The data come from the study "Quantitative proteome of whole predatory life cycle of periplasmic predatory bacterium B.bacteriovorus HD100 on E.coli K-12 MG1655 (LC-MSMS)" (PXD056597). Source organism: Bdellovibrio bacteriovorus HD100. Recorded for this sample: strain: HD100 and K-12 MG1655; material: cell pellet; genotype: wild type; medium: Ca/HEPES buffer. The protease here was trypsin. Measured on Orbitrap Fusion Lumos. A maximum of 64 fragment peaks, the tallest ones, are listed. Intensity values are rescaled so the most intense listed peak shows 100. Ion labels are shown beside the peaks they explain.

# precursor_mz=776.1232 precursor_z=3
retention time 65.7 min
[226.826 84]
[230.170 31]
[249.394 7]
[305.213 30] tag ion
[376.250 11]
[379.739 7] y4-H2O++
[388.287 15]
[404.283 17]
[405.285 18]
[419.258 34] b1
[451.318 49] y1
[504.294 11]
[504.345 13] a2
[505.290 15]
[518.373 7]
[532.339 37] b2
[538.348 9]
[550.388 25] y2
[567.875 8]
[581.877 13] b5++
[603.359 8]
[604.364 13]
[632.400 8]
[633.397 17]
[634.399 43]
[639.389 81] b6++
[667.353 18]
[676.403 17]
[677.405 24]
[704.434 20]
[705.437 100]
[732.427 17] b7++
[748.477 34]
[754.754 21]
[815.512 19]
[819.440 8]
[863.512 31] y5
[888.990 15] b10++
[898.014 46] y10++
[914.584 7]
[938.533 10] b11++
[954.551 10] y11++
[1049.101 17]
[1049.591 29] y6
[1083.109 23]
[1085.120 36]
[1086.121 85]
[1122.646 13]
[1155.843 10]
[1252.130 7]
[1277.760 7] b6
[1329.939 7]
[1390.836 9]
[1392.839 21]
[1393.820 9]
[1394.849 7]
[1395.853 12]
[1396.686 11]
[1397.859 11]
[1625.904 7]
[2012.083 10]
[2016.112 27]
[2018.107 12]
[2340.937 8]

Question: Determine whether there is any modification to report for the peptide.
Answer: Yes, namely a TMTpro tag on the N-terminus, a TMTpro tag on K5 and a TMTpro tag on K12.

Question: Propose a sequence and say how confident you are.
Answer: (tmtpro)-NLPTK(tmtpro)DWSPEVK(tmtpro) - secure

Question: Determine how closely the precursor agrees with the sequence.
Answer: Expected m/z 776.1244; deviation -1.6 ppm.